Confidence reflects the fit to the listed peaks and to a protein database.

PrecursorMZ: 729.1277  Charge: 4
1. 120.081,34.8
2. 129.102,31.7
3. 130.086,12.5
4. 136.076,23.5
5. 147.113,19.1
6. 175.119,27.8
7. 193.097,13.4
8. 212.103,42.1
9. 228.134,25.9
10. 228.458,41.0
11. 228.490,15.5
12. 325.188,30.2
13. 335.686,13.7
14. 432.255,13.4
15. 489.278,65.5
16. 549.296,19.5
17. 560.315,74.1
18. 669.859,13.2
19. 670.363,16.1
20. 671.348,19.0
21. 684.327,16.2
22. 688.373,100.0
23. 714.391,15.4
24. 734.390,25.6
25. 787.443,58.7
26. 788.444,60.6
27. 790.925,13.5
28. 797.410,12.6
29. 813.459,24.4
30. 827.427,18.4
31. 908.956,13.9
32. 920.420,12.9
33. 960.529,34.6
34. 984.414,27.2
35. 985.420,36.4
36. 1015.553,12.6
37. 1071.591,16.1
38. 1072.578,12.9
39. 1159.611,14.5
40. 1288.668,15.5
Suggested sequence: RTSAQVAVFHLQEIAEDELARDWTK
Chance of being right: 90%
Modified residues: none | Formula: C128H201N37O41 | Precursor error: +1.2 ppm | Explained intensity: 24% | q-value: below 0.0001 | Taxon: Homo sapiens
Identified fragments:
1. 120.081,34.8 "F immonium"
2. 129.102,31.7 "y1-H2O"
3. 130.086,12.5 "y1-NH3"
4. 136.076,23.5 "unknown"
5. 147.113,19.1 "y1"
6. 175.119,27.8 "unknown"
7. 193.097,13.4 "unknown"
8. 212.103,42.1 "unknown"
9. 228.134,25.9 "unknown"
10. 228.458,41.0 "unknown"
11. 228.490,15.5 "unknown"
12. 325.188,30.2 "unknown"
13. 335.686,13.7 "unknown"
14. 432.255,13.4 "unknown"
15. 489.278,65.5 "unknown"
16. 549.296,19.5 "b10^2+"
17. 560.315,74.1 "unknown"
18. 669.859,13.2 "unknown"
19. 670.363,16.1 "unknown"
20. 671.348,19.0 "unknown"
21. 684.327,16.2 "unknown"
22. 688.373,100.0 "unknown"
23. 714.391,15.4 "b7"
24. 734.390,25.6 "b13^2+"
25. 787.443,58.7 "unknown"
26. 788.444,60.6 "unknown"
27. 790.925,13.5 "b14^2+"
28. 797.410,12.6 "unknown"
29. 813.459,24.4 "b8"
30. 827.427,18.4 "b22^3+"
31. 908.956,13.9 "y15^2+"
32. 920.420,12.9 "unknown"
33. 960.529,34.6 "b9"
34. 984.414,27.2 "unknown"
35. 985.420,36.4 "unknown"
36. 1015.553,12.6 "unknown"
37. 1071.591,16.1 "unknown"
38. 1072.578,12.9 "unknown"
39. 1159.611,14.5 "unknown"
40. 1288.668,15.5 "unknown"

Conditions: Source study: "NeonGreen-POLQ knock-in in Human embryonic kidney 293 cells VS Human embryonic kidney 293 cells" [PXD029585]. The analysed material came from Homo sapiens. The sample: strain: HEK-293T; material: nuclear extract; extract: mNeonGreen-Trap immunoprecipitation. Proteolytic enzyme: trypsin. Acquired on Orbitrap Exploris 480 with HCD.